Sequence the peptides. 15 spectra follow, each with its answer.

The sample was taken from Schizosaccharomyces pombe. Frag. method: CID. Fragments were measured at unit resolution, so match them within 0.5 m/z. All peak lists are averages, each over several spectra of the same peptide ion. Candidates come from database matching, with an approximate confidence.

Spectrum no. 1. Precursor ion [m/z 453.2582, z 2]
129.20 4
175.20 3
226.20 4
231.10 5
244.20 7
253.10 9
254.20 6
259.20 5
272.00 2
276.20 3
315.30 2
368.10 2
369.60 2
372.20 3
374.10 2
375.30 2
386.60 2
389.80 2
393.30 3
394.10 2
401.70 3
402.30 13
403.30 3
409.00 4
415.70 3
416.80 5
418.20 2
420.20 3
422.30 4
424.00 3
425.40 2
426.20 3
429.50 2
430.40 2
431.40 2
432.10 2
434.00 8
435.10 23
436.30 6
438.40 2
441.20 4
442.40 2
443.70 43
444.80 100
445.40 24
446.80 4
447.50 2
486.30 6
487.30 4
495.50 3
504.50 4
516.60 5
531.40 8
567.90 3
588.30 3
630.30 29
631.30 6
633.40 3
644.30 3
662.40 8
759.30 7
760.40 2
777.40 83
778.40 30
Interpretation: KFVESAPK, confident
Modified residues: none
Fragment ions: y2+ (244.20); y3+ (315.30); y4+ (402.30); y5+ (531.40); y6+ (630.30); y7+ (777.40); b2+ (276.20); b3+ (375.30); b4++ (253.10); b6+ (662.40); y2-H2O+ (226.20); b2-NH3+ (259.20); b4-H2O+ (486.30); b6-H2O+ (644.30); y4+ iso1 (403.30); y6+ iso1 (631.30); y7+ iso1 (778.40)

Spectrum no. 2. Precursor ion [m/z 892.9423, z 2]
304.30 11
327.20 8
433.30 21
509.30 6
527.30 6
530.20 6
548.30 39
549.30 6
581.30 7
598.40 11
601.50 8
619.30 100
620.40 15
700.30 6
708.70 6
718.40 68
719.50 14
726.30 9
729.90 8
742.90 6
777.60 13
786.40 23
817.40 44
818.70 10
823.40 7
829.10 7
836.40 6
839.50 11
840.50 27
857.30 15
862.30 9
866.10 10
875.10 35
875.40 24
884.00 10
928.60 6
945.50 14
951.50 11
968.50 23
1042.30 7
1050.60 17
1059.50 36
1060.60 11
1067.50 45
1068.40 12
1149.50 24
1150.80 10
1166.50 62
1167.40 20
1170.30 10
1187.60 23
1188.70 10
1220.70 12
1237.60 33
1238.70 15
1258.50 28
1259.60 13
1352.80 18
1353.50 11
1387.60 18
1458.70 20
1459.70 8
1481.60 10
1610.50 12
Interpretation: NVIAEAQNQVVADEER, confident
Modified residues: none
Fragment ions: y2+ (304.30); y3+ (433.30); y4+ (548.30); y5+ (619.30); y6+ (718.40); y7+ (817.40); y8+ (945.50); y9+ (1059.50); y10+ (1187.60); y11+ (1258.50); y12+ (1387.60); y13+ (1458.70); y13++ (729.90); y14++ (786.40); y15++ (836.40); b3+ (327.20); b5+ (527.30); b6+ (598.40); b7+ (726.30); b8+ (840.50); b9+ (968.50); b10+ (1067.50); b11+ (1166.50); b12+ (1237.60); b13+ (1352.80); b14+ (1481.60); y6-H2O+ (700.30); y8-NH3+ (928.60); y9-NH3+ (1042.30); y14-H2O++ (777.60); b5-H2O+ (509.30); b6-NH3+ (581.30); b8-NH3+ (823.40); b9-NH3+ (951.50); b10-NH3+ (1050.60); b11-NH3+ (1149.50); b12-NH3+ (1220.70); parent-H2O++ (884.00); y4+ iso1 (549.30); y5+ iso1 (620.40); y6+ iso1 (719.50); y9+ iso1 (1060.60); b10+ iso1 (1068.40); b11+ iso1 (1167.40); y10+ iso1 (1188.70); b12+ iso1 (1238.70); y11+ iso1 (1259.60); y13+ iso1 (1459.70)

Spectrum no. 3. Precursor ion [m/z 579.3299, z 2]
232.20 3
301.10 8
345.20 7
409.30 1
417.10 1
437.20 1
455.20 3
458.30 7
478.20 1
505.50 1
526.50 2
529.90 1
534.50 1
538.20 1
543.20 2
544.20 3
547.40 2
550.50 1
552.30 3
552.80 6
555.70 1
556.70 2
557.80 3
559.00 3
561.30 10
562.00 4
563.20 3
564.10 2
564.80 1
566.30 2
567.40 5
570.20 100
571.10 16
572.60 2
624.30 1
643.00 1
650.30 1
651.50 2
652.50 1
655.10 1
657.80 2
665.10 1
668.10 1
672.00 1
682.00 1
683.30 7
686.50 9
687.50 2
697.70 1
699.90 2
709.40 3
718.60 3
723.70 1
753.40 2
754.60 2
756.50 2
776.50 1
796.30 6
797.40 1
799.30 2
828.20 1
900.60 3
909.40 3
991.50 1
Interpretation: QETIDLLLGR, confident
Modified residues: none
Fragment ions: y2+ (232.20); y3+ (345.20); y4+ (458.30); y6+ (686.50); y8+ (900.60); b4-NH3+ (455.20); b6-NH3+ (683.30); parent-H2O++ (570.20); y6+ iso1 (687.50)

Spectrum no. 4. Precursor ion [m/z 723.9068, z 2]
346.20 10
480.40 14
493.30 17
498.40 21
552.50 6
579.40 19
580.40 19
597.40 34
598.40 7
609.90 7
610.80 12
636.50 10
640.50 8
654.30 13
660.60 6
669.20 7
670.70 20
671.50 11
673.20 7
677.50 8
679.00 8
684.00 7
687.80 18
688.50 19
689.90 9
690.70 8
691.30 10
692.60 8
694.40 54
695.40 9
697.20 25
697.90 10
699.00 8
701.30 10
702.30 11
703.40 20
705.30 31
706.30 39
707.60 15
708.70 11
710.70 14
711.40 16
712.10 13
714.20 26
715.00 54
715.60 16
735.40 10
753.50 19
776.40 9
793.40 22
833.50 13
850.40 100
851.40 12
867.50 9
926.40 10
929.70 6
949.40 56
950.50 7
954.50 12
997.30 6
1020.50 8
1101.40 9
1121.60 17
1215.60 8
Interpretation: LLVTAVGVNSFNGR, confident
Modified residues: none
Fragment ions: y3+ (346.20); y4+ (493.30); y5+ (580.40); y6+ (694.40); y7+ (793.40); y8+ (850.40); y9+ (949.40); y10+ (1020.50); y11+ (1121.60); y12++ (610.80); b5+ (498.40); b6+ (597.40); b7+ (654.30); b8+ (753.50); b9+ (867.50); b10+ (954.50); b12+ (1215.60); y7-NH3+ (776.40); y11-H2O++ (552.50); b5-H2O+ (480.40); b6-H2O+ (579.40); b7-H2O+ (636.50); b8-H2O+ (735.40); parent-H2O++ (715.00); b6+ iso1 (598.40); y6+ iso1 (695.40); y8+ iso1 (851.40); y9+ iso1 (950.50)

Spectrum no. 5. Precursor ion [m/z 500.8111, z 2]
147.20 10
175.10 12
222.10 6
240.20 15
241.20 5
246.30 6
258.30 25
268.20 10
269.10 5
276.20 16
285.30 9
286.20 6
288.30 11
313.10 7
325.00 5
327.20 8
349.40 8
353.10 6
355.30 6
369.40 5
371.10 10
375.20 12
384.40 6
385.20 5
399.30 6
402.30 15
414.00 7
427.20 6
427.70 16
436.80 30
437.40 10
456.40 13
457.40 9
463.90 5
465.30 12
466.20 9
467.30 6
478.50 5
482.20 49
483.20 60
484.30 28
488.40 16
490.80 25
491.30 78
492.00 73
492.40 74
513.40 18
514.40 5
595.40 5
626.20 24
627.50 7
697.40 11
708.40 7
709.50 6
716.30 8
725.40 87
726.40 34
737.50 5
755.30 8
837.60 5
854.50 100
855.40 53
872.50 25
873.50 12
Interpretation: KRVEIVEK, confident
Modified residues: none
Fragment ions: y1+ (147.20); y2+ (276.20); y3+ (375.20); y4+ (488.40); y6+ (716.30); y7+ (872.50); y7++ (436.80); b2+ (285.30); b3+ (384.40); b4+ (513.40); b5+ (626.20); b6+ (725.40); b7+ (854.50); b2-NH3+ (268.20); b6-NH3+ (708.40); b7-NH3+ (837.60); parent-H2O++ (492.00); b4+ iso1 (514.40); b6+ iso1 (726.40); b7+ iso1 (855.40); y7+ iso1 (873.50)

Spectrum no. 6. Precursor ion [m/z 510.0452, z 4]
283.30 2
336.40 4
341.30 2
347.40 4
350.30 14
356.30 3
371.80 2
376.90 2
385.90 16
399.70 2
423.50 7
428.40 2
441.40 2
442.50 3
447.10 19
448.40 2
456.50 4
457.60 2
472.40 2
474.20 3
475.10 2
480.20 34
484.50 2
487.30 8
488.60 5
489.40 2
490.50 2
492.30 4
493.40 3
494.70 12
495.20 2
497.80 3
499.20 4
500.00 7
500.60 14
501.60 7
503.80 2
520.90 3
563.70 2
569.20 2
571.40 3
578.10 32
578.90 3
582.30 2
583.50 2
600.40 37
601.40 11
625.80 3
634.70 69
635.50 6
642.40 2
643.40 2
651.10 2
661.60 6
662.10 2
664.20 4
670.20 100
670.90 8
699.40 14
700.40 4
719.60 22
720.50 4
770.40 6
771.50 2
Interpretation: KATGEIVAINEISEPKPLK, confident
Modified residues: none
Fragment ions: y9++ (520.90); y10++ (578.10); y11++ (634.70); y12++ (670.20); y12+++ (447.10); y13+++ (480.20); b5+ (487.30); b6+ (600.40); b7+ (699.40); b7++ (350.30); b8+ (770.40); b8++ or y10+++ (385.90); y13++ or b14-H2O++ (719.60); b6+ iso1 (601.40); b7+ iso1 (700.40); b8+ iso1 (771.50)

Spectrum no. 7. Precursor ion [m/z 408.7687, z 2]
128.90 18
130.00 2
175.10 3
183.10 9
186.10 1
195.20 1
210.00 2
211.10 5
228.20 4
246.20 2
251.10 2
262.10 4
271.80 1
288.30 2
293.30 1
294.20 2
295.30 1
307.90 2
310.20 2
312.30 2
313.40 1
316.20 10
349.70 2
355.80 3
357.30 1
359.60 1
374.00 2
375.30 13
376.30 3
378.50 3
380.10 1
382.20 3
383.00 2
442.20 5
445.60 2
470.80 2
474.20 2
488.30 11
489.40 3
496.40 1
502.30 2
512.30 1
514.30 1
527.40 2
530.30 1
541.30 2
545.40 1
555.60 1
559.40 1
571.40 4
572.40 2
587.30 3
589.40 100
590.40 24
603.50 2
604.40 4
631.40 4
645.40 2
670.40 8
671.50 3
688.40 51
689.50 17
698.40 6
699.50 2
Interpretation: KVTILSR, confident
Modified residues: none
Fragment ions: y1+ (175.10); y2+ (262.10); y3+ (375.30); y4+ (488.30); y5+ (589.40); y6+ (688.40); b2+ (228.20); b4+ (442.20); y5-H2O+ (571.40); y6-H2O+ (670.40); b2-NH3+ (211.10); b3-NH3+ (312.30); y3+ iso1 (376.30); y4+ iso1 (489.40); y5-H2O+ iso1 (572.40); y5+ iso1 (590.40); y6-H2O+ iso1 (671.50); y6+ iso1 (689.50)

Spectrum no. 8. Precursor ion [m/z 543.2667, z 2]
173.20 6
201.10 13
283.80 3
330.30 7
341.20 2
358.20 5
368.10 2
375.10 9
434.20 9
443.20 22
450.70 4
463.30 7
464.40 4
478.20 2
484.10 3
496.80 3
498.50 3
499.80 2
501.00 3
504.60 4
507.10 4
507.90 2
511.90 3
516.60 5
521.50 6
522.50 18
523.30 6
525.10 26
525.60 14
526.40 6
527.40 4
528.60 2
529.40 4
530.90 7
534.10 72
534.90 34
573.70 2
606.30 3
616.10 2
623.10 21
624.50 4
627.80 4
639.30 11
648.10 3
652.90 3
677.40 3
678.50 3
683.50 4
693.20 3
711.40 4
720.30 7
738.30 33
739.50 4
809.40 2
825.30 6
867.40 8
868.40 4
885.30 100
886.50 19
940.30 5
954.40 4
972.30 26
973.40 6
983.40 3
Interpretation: ISFDTFNNK, confident
Modified residues: none
Fragment ions: y3+ (375.10); y5+ (623.10); y6+ (738.30); y7+ (885.30); y7++ (443.20); y8+ (972.30); b2+ (201.10); b6+ (711.40); b7+ (825.30); y3-NH3+ (358.20); y5-NH3+ (606.30); y6-H2O+ (720.30); y7-H2O+ (867.40); y7-H2O++ (434.20); y8-H2O+ (954.40); b6-H2O+ (693.20); parent-H2O++ (534.10); y8+ iso1 (973.40)

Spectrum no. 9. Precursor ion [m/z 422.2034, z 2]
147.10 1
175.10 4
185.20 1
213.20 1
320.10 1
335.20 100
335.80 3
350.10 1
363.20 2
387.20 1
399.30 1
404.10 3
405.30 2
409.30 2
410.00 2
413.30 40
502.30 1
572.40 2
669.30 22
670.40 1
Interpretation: SSPYFSR, confident
Modified residues: none
Fragment ions: y4+ (572.40); y5++ (335.20); b6+ or y5+ (669.30); parent-H2O++ (413.30)

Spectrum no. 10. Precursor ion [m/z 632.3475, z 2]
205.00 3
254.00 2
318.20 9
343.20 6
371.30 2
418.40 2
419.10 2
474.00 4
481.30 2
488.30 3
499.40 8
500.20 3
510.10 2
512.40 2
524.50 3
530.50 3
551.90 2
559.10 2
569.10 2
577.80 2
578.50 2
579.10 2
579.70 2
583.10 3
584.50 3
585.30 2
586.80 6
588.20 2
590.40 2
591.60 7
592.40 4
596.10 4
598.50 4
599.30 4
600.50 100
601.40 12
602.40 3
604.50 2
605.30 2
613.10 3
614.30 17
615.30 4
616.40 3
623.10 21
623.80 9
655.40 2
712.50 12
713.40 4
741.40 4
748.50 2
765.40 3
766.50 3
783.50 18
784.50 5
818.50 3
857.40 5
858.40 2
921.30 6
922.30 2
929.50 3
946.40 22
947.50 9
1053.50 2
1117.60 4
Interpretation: M[Oxidation]GLYANVRPVK, confident
Modified residues: oxidation on M1
Fragment ions: y3+ (343.20); y4+ (499.40); y5+ (598.50); y6+ (712.50); y7+ (783.50); y8+ (946.40); y9++ (530.50); b2+ (205.00); b3+ (318.20); b7+ (765.40); b10+ (1117.60); y8-NH3+ (929.50); parent-H2O++ (623.10); y4+ iso1 (500.20); y6+ iso1 (713.40); y7+ iso1 (784.50); y8+ iso1 (947.50)

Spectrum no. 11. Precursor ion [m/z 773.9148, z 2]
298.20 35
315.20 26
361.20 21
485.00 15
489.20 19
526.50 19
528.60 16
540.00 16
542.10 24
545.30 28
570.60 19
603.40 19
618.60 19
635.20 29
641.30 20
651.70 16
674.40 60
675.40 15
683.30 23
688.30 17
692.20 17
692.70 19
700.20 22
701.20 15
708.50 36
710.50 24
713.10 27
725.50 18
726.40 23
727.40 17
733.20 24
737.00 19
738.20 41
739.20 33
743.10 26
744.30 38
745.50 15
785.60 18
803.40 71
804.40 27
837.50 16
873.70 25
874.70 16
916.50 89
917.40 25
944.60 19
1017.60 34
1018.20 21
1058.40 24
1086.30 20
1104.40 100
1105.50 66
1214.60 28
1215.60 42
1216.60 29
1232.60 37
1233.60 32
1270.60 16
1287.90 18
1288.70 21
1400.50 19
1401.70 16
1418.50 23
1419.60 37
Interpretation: KWQSTIEANQTIK, confident
Modified residues: none
Fragment ions: y3+ (361.20); y4+ (489.20); y5+ (603.40); y6+ (674.40); y7+ (803.40); y8+ (916.50); y9+ (1017.60); y10+ (1104.40); y11+ (1232.60); b2+ (315.20); b6+ (744.30); b8+ (944.60); b9+ (1058.40); y11-H2O+ (1214.60); y11-NH3+ (1215.60); b2-NH3+ (298.20); b6-H2O+ (726.40); b11-NH3+ (1270.60); y6+ iso1 (675.40); y7+ iso1 (804.40); y8+ iso1 (917.40); y10+ iso1 (1105.50); y11-NH3+ iso1 (1216.60); y11+ iso1 (1233.60)

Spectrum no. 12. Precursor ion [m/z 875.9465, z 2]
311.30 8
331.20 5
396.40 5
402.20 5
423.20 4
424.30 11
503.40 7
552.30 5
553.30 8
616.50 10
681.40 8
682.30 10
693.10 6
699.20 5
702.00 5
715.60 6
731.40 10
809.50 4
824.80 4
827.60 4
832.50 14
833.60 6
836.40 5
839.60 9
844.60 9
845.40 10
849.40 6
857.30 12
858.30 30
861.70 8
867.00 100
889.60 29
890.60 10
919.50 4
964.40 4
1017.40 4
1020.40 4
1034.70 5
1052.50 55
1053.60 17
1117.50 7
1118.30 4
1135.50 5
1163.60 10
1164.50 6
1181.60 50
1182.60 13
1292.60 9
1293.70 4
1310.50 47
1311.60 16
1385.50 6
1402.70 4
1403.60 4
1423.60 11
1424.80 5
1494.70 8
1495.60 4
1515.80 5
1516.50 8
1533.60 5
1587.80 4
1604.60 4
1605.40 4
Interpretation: QGAALEEYGTDLTALAK, confident
Modified residues: none
Fragment ions: y3+ (331.20); y4+ (402.20); y5+ (503.40); y6+ (616.50); y7+ (731.40); y8+ (832.50); y9+ (889.60); y10+ (1052.50); y11+ (1181.60); y12+ (1310.50); y13+ (1423.60); y14+ (1494.70); b7+ (699.20); b9+ (919.50); b10+ (1020.40); b11+ (1135.50); b15+ (1533.60); y11-H2O+ (1163.60); y12-H2O+ (1292.60); b4-NH3+ (311.30); b5-H2O+ (423.20); b5-NH3+ (424.30); b6-H2O+ (552.30); b6-NH3+ (553.30); b7-H2O+ (681.40); b7-NH3+ (682.30); b8-NH3+ (845.40); b11-H2O+ (1117.50); b14-H2O+ (1402.70); b15-H2O+ (1515.80); b16-NH3+ (1587.80); parent-H2O++ (867.00); y8+ iso1 (833.60); y9+ iso1 (890.60); y10+ iso1 (1053.60); y11+ iso1 (1182.60); y12+ iso1 (1311.60); y14+ iso1 (1495.60)

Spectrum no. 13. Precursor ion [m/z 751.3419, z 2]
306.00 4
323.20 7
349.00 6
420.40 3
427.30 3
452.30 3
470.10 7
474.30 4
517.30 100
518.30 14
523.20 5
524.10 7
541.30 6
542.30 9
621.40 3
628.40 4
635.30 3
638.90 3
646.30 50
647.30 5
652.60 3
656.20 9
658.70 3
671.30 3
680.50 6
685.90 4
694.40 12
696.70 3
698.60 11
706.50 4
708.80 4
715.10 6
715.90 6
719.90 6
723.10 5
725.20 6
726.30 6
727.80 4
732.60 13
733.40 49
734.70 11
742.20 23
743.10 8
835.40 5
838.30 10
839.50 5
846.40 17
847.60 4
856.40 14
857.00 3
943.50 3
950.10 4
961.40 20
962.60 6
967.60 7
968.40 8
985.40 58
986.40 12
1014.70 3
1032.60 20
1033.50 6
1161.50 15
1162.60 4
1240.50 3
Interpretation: NPEEADSLEPASSR, confident
Modified residues: none
Fragment ions: y5+ (517.30); y6+ (646.30); y8+ (846.40); y9+ (961.40); y10+ (1032.60); y11+ (1161.50); y13++ (694.40); b4+ (470.10); b5+ (541.30); b6+ (656.20); b8+ (856.40); b9+ (985.40); b12+ (1240.50); y9-H2O+ (943.50); b3-H2O+ (323.20); b5-H2O+ (523.20); b5-NH3+ (524.10); b7-H2O+ (725.20); b7-NH3+ (726.30); b8-H2O+ (838.30); b9-NH3+ (968.40); parent-H2O++ (742.20); y5+ iso1 (518.30); y6+ iso1 (647.30); y8+ iso1 (847.60); y9+ iso1 (962.60); b9+ iso1 (986.40); y10+ iso1 (1033.50); y11+ iso1 (1162.60)

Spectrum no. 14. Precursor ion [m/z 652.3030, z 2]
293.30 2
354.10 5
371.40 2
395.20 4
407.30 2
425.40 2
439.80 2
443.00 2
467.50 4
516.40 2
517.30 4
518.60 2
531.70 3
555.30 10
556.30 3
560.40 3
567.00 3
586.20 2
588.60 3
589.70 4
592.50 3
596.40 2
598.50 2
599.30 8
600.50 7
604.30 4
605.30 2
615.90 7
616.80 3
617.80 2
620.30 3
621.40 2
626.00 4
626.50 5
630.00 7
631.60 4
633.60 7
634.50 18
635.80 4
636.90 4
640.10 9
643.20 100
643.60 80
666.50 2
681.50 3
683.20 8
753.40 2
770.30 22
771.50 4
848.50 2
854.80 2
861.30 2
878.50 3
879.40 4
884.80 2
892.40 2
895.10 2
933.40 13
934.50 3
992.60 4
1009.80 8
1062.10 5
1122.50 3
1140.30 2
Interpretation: QLEYSQC[Carbamidomethyl]TFK, confident
Modified residues: carbamidomethylation on C7
Fragment ions: y3+ (395.20); y4+ (555.30); y5+ (683.20); y6+ (770.30); y7+ (933.40); y8++ (531.70); b3-NH3+ (354.10); b4-NH3+ (517.30); b5-NH3+ (604.30); parent-H2O++ (643.20); y4+ iso1 (556.30); b5-NH3+ iso1 (605.30); y7+ iso1 (934.50)

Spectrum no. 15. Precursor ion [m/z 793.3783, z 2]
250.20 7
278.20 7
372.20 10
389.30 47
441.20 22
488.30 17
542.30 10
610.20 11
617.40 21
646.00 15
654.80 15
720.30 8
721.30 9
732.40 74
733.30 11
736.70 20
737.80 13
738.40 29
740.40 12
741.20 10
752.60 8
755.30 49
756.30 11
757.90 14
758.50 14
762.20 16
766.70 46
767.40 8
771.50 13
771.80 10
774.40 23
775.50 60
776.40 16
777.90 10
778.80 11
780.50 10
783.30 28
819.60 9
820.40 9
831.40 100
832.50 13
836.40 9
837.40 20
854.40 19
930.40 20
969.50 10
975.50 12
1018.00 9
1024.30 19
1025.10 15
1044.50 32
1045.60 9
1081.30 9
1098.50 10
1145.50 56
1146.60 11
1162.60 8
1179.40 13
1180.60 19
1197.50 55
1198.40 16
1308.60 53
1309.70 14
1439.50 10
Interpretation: NYYTNVVDEVNQK, confident
Modified residues: none
Fragment ions: y3+ (389.30); y4+ (488.30); y5+ (617.40); y6+ (732.40); y7+ (831.40); y8+ (930.40); y9+ (1044.50); y10+ (1145.50); y11+ (1308.60); y11++ (654.80); b2+ (278.20); b3+ (441.20); b4+ (542.30); b6+ (755.30); b7+ (854.40); b8+ (969.50); b9+ (1098.50); b10+ (1197.50); b12+ (1439.50); b12++ (720.30); y3-NH3+ (372.20); b7-H2O+ (836.40); b7-NH3+ (837.40); a2+ (250.20); y6+ iso1 (733.30); b6+ iso1 (756.30); y7+ iso1 (832.50); y9+ iso1 (1045.60); y10+ iso1 (1146.60); b10+ iso1 (1198.40); y11+ iso1 (1309.70)